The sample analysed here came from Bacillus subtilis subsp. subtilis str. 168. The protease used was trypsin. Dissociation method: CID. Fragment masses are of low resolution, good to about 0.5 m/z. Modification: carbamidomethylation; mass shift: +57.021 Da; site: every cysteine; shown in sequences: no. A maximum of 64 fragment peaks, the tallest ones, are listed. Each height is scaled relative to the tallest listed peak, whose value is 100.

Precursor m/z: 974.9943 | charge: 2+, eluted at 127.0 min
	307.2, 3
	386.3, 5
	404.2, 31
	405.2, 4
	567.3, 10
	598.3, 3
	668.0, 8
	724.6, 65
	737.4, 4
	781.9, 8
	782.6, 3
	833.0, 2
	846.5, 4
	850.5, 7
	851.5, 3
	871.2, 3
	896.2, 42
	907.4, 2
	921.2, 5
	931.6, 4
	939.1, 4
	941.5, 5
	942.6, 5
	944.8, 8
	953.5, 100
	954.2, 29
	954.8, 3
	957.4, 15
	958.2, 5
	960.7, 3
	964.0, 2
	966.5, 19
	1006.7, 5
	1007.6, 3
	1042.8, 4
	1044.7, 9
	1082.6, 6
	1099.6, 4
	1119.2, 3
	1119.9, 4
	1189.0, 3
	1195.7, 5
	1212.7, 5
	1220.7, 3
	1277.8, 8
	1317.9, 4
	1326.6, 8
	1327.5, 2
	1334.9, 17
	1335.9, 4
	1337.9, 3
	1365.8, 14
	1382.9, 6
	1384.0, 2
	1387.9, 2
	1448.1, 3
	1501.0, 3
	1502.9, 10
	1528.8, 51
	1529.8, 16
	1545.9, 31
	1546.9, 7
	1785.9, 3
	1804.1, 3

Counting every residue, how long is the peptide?
Number of residues: 17.

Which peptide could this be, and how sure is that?
(carb)-DVEDLGGTLRLGLYPCK (85%); or none of these (15%)

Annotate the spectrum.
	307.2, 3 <y2>
	386.3, 5 <y3-H2O>
	404.2, 31 <y3>
	405.2, 4 <y3 isotope>
	567.3, 10 <y4>
	598.3, 3 <n/a>
	668.0, 8 <y12 2+>
	724.6, 65 <y13 2+>
	737.4, 4 <y6>
	781.9, 8 <y14 2+>
	782.6, 3 <n/a>
	833.0, 2 <n/a>
	846.5, 4 <y15 2+>
	850.5, 7 <y7>
	851.5, 3 <y7 isotope>
	871.2, 3 <n/a>
	896.2, 42 <y16 2+>
	907.4, 2 <n/a>
	921.2, 5 <n/a>
	931.6, 4 <n/a>
	939.1, 4 <n/a>
	941.5, 5 <n/a>
	942.6, 5 <n/a>
	944.8, 8 <n/a>
	953.5, 100 <n/a>
	954.2, 29 <n/a>
	954.8, 3 <n/a>
	957.4, 15 <n/a>
	958.2, 5 <n/a>
	960.7, 3 <n/a>
	964.0, 2 <n/a>
	966.5, 19 <n/a>
	1006.7, 5 <y8>
	1007.6, 3 <y8 isotope>
	1042.8, 4 <n/a>
	1044.7, 9 <n/a>
	1082.6, 6 <b10-NH3>
	1099.6, 4 <b10>
	1119.2, 3 <n/a>
	1119.9, 4 <y9>
	1189.0, 3 <n/a>
	1195.7, 5 <b11-NH3>
	1212.7, 5 <b11>
	1220.7, 3 <y10>
	1277.8, 8 <y11>
	1317.9, 4 <y12-NH3>
	1326.6, 8 <n/a>
	1327.5, 2 <n/a>
	1334.9, 17 <y12>
	1335.9, 4 <y12 isotope>
	1337.9, 3 <n/a>
	1365.8, 14 <b13-NH3>
	1382.9, 6 <b13>
	1384.0, 2 <b13 isotope>
	1387.9, 2 <n/a>
	1448.1, 3 <n/a>
	1501.0, 3 <n/a>
	1502.9, 10 <n/a>
	1528.8, 51 <b14-NH3>
	1529.8, 16 <b14-NH3 isotope>
	1545.9, 31 <b14>
	1546.9, 7 <b14 isotope>
	1785.9, 3 <b16-NH3>
	1804.1, 3 <n/a>

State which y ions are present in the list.
y2, y3, y4, y6, y7, y8, y9, y10, y11, y12, y13, y14, y15 and y16.

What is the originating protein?
CTP synthase (pyrG, P13242), residues 423 to 439.

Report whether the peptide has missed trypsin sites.
Number missed: 1, directly after R10.

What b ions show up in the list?
b10, b11, b13 and b14.